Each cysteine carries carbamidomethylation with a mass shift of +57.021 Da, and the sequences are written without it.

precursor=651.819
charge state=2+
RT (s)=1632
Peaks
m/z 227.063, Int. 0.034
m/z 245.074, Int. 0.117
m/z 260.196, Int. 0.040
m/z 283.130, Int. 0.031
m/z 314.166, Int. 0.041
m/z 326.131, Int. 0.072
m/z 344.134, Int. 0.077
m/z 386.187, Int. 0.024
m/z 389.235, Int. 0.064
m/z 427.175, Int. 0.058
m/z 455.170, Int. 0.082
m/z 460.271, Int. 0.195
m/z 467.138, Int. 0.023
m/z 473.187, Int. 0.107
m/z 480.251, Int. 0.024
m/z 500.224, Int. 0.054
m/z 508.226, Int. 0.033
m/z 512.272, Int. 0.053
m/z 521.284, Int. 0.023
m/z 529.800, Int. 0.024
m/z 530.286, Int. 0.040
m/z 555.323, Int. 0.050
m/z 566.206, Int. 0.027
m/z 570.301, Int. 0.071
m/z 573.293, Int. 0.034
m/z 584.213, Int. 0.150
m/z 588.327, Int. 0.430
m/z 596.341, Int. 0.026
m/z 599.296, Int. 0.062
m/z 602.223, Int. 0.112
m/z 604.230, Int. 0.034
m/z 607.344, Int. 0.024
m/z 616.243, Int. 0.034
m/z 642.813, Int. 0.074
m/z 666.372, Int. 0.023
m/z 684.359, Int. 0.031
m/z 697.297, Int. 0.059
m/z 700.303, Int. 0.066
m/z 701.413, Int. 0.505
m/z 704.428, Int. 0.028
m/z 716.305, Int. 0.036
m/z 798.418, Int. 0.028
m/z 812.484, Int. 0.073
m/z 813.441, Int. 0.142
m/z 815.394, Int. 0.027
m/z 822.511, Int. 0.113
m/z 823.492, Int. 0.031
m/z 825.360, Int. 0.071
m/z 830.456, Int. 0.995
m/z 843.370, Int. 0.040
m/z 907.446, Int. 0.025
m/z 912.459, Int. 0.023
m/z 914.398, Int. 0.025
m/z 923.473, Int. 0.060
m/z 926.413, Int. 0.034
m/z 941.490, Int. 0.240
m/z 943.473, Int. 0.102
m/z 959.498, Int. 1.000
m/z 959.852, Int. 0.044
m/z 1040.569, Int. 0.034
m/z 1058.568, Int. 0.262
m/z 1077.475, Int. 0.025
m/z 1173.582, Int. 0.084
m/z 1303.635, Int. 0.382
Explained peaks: y(2) 260.196; y(3) 389.235; y(4) 460.271; y(5) 588.327; y(6) 701.413; y(7) 830.456; y(8) 959.498; y(8)(2+) 480.251; y(9) 1058.568; y(10) 1173.582; b(2) 245.074; b(4) 473.187; b(5) 602.223; b(7) 843.370; b(8) 914.398; y(7)-17 813.441; y(8)-18 941.490; y(9)-18 1040.569; b(2)-18 227.063; b(3)-18 326.131; b(4)-18 455.170; b(5)-18 584.213; b(6)-18 697.297; b(7)-18 825.360; precursor-18(2+) 642.813; AEL internal 314.166
Leading candidate: EDVEELQAELK
Confidence: 99%
Chemical formula: C55H91N13O23
Calculated monoisotopic mass: 1301.6351 Da
Backbone bonds with an ion: 9 of 10
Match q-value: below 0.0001
From protein: OPA3-like protein (PDIGIT_LOCUS4514, A0A9W4U8V5)
Location: 166-176
Protein's organism: Periconia digitata
Order not shown by the fragments: L10-K11

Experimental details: Origin (species): Periconia digitata. Conditions of this sample: strain: Y3 (CNCM I-4278); material: mycelium. Proteolysis was carried out with trypsin. Spectra were acquired on timsTOF Pro.